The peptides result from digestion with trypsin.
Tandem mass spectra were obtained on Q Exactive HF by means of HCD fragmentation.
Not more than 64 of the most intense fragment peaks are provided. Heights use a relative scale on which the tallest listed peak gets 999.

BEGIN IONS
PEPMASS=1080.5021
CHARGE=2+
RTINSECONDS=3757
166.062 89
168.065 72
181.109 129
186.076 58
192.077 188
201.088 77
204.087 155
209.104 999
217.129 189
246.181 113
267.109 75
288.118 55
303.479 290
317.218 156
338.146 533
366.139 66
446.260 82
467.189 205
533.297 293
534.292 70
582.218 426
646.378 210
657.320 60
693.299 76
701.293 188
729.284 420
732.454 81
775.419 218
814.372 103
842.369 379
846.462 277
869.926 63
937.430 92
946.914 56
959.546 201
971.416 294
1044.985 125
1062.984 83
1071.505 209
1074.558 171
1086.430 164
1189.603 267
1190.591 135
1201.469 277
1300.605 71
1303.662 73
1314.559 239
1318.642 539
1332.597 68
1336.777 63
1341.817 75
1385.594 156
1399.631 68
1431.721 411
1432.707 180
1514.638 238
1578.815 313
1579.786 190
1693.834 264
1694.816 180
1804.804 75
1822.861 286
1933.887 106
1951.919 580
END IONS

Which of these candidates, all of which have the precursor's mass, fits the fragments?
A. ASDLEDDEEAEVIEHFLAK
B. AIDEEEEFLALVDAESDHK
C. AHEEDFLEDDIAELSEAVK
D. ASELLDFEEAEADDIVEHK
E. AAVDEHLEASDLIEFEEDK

C.

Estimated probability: 99%
Marked peaks: 181.109 -> a2 | 201.088 -> int AE | 209.104 -> b2 | 246.181 -> y2 | 267.109 -> int HE | 288.118 -> int SEA | 317.218 -> y3 | 338.146 -> b3 | 446.260 -> y4 | 467.189 -> b4 | 533.297 -> y5 | 582.218 -> b5 | 646.378 -> y6 | 693.299 -> b12++ | 701.293 -> a6 | 729.284 -> b6 | 775.419 -> y7 | 814.372 -> b14++ | 842.369 -> b7 | 846.462 -> y8 | 959.546 -> y9 | 971.416 -> b8 | 1044.985 -> y18++ | 1071.505 -> parent-H2O++ | 1074.558 -> y10 | 1086.430 -> b9 | 1189.603 -> y11 | 1201.469 -> b10 | 1300.605 -> y12-H2O | 1314.559 -> b11 | 1318.642 -> y12 | 1385.594 -> b12 | 1431.721 -> y13 | 1514.638 -> b13 | 1578.815 -> y14 | 1693.834 -> y15 | 1822.861 -> y16 | 1933.887 -> y17-H2O | 1951.919 -> y17